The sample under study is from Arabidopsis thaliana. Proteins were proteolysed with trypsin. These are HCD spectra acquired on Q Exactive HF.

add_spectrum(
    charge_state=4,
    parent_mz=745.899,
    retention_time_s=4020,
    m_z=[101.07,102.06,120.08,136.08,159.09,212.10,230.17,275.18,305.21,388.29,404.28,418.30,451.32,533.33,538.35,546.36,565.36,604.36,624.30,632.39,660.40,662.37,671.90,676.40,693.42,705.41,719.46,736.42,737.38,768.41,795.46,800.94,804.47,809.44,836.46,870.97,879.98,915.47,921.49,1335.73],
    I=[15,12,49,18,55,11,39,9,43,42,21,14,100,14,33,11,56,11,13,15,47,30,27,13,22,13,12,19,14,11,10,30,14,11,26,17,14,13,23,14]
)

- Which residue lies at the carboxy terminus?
  Lysine, K.

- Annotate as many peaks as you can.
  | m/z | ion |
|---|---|
| 451.32 | y1 |
| 565.36 | y2 |
| 693.42 | y3 |
| 404.28 | b1 |
| 533.33 | b2 |
| 662.37 | b3 |
| 809.44 | b4 |
| 671.90 | b6^2+ |
| 736.42 | b7^2+ |
| 800.94 | b8^2+ |
| 836.46 | b9^2+ |
| 879.98 | b10^2+ |
| 676.40 | y3-NH3 |
| 870.97 | b10-H2O^2+ |
| 921.49 | b11-H2O^2+ |
| 101.07 | imm. Q |
| 102.06 | imm. E |
| 120.08 | imm. F |
| 159.09 | imm. W |
| 305.21 | cleaved tag |

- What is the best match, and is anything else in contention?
    [TMTpro]-VEEFTK[TMTpro]EEASTWNQQNK[TMTpro]	secure

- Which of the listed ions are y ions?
  y1, y2 and y3.

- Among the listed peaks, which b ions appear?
  b1, b2, b3, b4, b6, b7, b8, b9 and b10.